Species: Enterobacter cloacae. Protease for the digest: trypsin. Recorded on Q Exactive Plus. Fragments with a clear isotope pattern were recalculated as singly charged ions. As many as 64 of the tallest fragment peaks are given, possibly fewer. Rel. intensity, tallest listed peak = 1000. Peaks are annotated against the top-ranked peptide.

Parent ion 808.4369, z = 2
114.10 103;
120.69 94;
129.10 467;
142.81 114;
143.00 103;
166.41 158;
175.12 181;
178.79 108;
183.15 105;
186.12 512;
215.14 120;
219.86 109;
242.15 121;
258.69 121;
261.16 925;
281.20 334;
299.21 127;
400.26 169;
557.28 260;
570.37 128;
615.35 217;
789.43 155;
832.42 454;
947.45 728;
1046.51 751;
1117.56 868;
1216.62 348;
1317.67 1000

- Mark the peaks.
  175.12 (y1), 832.42 (y7), 947.45 (y8), 1046.51 (y9), 1117.56 (y10), 1216.62 (y11), 1317.67 (y12), 186.12 (b2), 299.21 (b3), 400.26 (b4), 570.37 (b6), 281.20 (b3-H2O), 215.14 (int. IT)

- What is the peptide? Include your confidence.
  GKITVAVDATEEQVR (0.99)

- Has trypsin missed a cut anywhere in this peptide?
  1 missed, following K2.